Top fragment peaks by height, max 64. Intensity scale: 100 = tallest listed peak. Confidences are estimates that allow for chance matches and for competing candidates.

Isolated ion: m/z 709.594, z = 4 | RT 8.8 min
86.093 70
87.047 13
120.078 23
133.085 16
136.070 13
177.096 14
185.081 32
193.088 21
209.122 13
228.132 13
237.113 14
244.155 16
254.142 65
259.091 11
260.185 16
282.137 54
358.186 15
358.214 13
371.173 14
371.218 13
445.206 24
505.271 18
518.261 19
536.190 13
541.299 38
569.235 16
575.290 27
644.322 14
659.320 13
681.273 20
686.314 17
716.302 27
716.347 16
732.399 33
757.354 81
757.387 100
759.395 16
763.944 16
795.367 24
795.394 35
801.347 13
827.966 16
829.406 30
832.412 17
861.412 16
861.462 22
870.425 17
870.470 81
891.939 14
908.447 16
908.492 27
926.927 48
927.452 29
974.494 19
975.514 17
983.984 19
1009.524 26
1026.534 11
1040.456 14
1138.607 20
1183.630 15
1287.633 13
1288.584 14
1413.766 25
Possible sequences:
1. VRLGDTDLIAEVEHDYTIYGE[+57.0215]ELK | unlikely
2. VRLGDTDLIAEVEHDYTIYGEE[+57.0215]LK | unlikely
3. VRLGDTDLIAEVEHDYTIYGEELK[+57.0215] | unlikely
Precursor neutral mass: 2834.347 Da
Interpreted peaks for the leading candidate:
795.394	y6
1009.524	y8
505.271	y8(2+)
1287.633	y10
926.927	y15(2+)
541.299	b5
757.387	b7
870.470	b8
1183.630	b11
832.412	b15(2+)
120.078	b2-NH3(2+)

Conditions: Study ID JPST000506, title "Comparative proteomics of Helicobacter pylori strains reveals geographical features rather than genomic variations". Sample details: organism: Helicobacter pylori. Peptides were produced with trypsin as the protease.